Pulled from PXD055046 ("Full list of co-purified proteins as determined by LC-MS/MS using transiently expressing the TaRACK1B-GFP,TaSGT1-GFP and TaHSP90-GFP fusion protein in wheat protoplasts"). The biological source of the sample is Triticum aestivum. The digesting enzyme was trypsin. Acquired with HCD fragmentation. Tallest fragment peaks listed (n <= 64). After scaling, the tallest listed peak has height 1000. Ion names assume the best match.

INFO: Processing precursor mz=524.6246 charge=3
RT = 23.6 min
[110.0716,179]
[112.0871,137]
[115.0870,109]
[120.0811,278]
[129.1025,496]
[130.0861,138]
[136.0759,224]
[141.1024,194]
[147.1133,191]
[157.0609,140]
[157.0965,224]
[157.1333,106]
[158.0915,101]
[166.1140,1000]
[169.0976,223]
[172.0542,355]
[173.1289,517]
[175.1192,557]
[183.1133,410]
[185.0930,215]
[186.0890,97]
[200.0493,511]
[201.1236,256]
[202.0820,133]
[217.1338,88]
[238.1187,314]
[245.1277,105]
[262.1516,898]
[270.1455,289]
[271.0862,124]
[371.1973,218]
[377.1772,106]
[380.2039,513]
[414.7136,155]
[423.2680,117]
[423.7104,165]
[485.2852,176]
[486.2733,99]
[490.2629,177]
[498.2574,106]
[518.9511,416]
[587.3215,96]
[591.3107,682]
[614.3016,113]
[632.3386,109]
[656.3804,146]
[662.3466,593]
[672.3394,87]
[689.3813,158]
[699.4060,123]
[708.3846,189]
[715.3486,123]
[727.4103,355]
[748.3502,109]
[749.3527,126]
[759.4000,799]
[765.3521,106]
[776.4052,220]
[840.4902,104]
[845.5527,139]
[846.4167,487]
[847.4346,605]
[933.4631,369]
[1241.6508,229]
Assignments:
- y1 +R, 175.1192
- y2 2+ +R, 166.1140
- y11 2+, 587.3215
- y13 2+ +LE, 708.3846
- b4, 486.2733
- b6 +LG, 656.3804
- b7 +A, 727.4103
- b8 +L, 840.4902
- b12, 1241.6508
- y1-NH3, 158.0915
- y5-NH3, 614.3016
- y6-NH3, 715.3486
- p-NH3 3+, 518.9511
- imm(R-NH3), 112.0871
Possible sequences:
1. RLESLGALTQGDRR (99%)
Formula: C64H114N24O22 | Calculated mass: 1570.8540 Da | Precursor mass error: -1.3 ppm | Matched intensity: 22% | Bond coverage: 8 of 13 | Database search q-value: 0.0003 | Residues the ladder does not order: L2-E3, L5-G6, T9-D12